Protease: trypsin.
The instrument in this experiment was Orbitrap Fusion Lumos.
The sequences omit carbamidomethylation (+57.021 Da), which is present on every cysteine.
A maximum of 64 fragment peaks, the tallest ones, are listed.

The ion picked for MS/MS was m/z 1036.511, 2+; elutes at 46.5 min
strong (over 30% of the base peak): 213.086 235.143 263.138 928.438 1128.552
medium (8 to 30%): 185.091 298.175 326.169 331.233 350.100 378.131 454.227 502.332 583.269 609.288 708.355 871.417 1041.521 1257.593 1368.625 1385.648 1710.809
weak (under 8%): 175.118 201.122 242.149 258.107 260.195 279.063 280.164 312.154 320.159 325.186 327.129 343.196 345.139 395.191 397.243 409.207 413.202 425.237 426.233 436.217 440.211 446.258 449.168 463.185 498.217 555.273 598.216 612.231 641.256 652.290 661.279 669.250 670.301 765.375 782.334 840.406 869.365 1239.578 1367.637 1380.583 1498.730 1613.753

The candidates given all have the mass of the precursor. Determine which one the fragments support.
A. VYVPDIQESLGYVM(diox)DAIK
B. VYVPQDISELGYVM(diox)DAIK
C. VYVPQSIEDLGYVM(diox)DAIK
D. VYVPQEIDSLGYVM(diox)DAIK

Option A.

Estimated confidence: 90%
Assignments: {"y2": 260.195, "y3": 331.233, "y4": 446.258, "y5": 609.288, "y6": 708.355, "y7": 871.417, "y8": 928.438, "y9": 1041.521, "y10": 1128.552, "y11": 1257.593, "y12": 1385.648, "y13": 1498.730, "y14": 1613.753, "y15": 1710.809, "b2": 263.138, "y11-H2O": 1239.578, "y12-H2O": 1367.637, "y12-NH3": 1368.625, "a2": 235.143, "internal PD-CO": 185.091, "internal SL": 201.122, "internal PD": 213.086, "internal IQ": 242.149, "internal QE": 258.107, "internal M(diox)D": 279.063, "internal VPD": 312.154, "internal GYV": 320.159, "internal PDI": 326.169, "internal QES-H2O": 327.129, "internal QES": 345.139, "internal M(diox)DA": 350.100, "internal VM(diox)D": 378.131, "internal VPDI": 425.237, "internal VM(diox)DA": 449.168, "internal PDIQ": 454.227, "internal M(diox)DAI": 463.185, "internal PDIQE": 583.269, "internal PDIQES": 670.301}